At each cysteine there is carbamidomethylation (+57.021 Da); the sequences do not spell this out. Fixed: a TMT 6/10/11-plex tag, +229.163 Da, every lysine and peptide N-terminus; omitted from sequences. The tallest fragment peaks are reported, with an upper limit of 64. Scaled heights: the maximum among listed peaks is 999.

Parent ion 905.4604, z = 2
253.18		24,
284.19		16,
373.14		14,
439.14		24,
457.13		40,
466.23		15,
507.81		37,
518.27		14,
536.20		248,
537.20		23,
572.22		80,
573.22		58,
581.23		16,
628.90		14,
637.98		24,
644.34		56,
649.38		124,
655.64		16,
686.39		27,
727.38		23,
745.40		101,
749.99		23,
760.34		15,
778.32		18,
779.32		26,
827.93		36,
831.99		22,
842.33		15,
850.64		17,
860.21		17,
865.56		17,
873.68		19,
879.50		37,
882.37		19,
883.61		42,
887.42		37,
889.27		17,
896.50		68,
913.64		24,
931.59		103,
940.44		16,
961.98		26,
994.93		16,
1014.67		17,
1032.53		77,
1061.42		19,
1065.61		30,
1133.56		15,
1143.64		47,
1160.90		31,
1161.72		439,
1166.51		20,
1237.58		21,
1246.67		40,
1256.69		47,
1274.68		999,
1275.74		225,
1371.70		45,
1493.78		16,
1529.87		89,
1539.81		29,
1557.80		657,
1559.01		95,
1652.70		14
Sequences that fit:
1) SGAQATWTELPWPH, probability 99%
PTMs: only the fixed ones; Elemental formula: C81[13C]4H121N20[15N]O23; Calculated monoisotopic mass: 1808.9049 Da; Mass error: +0.8 ppm; Matched intensity: 79%; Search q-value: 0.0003; From protein: Hemopexin (HPX, P02790); Position in protein: 387-400; Neutral mass: 1808.906 Da; Order taken from the database: S1-Q4, P13-H14
Assigned peaks:
253.18	y2
439.14	y3
536.20	y4
649.38	y5
879.50	y7
1065.61	y8
1166.51	y9
1237.58	y10
644.34	b5
745.40	b6
931.59	b7
1032.53	b8
1161.72	b9
1274.68	b10
1371.70	b11
1557.80	b12
518.27	y4-H2O
727.38	b6-H2O
1143.64	b9-H2O
1256.69	b10-H2O
1539.81	b12-H2O
1246.67	a10
1529.87	a12
896.50	prec-H2O²⁺
537.20	y4 M+1
1275.74	b10 M+1

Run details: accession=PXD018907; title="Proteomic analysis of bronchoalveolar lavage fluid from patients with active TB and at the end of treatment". Sample from Homo sapiens. Proteins were digested with trypsin. How were the spectra acquired? On Orbitrap Fusion Lumos, using CID. Fragment m/z values are accurate only to about 0.5.